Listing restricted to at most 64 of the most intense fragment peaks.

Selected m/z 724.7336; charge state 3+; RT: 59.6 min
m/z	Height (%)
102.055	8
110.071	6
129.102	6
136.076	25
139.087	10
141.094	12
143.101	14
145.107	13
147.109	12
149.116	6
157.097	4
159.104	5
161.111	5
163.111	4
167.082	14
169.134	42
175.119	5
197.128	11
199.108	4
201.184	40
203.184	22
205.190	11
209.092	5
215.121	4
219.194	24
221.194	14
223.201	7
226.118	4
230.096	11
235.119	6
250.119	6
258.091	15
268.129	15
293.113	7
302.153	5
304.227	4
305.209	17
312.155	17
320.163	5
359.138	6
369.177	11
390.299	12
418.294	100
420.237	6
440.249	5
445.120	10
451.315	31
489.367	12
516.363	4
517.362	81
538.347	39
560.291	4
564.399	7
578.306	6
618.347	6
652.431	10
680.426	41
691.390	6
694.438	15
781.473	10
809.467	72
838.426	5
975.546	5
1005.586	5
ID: (itraq8)-LVYEPC(cam)TPVDGVSK(itraq8)
Posterior probability: 99%
Calculated monoisotopic mass: 2171.1758 Da
Mass error: +1.5 ppm
Intensity explained: 64%
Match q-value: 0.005
From protein: Sidekick cell adhesion molecule 2 (Sdk2, A0A0G2K999)
Position in protein: 1762-1775
Measured neutral mass: 2171.179 Da
Order not shown by the fragments: P5-T7, P8-D10, G11-V12
Matched peaks:
m/z 418.29: b(1)
m/z 517.36: b(2)
m/z 809.47: b(4)
m/z 169.13: int PV-CO
m/z 680.43: b(3)
m/z 538.35: y(2)
m/z 451.32: y(1)
m/z 136.08: Imm-Y
m/z 312.16: int PVD
m/z 305.21: tag ion
m/z 258.09: int PC(cam)
m/z 694.44: y(4)
m/z 489.37: a(2)
m/z 390.30: a(1)
m/z 197.13: int PV
m/z 369.18: int PVDG
m/z 230.10: int PC(cam)-CO
m/z 781.47: a(4)
m/z 652.43: a(3)
m/z 102.06: Imm-E
m/z 293.11: int YE
m/z 359.14: int PC(cam)T
m/z 129.10: int GV-CO
m/z 1005.59: y(7)
m/z 199.11: int TP
m/z 157.10: int GV

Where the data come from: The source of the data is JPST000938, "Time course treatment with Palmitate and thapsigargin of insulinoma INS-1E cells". The sample material stems from Rattus rattus. Sample conditions: material: INS-1E insulinoma cells; strain: INS-1E. Enzyme used for proteolysis: trypsin. Spectra were recorded on LTQ Orbitrap Velos using HCD fragmentation.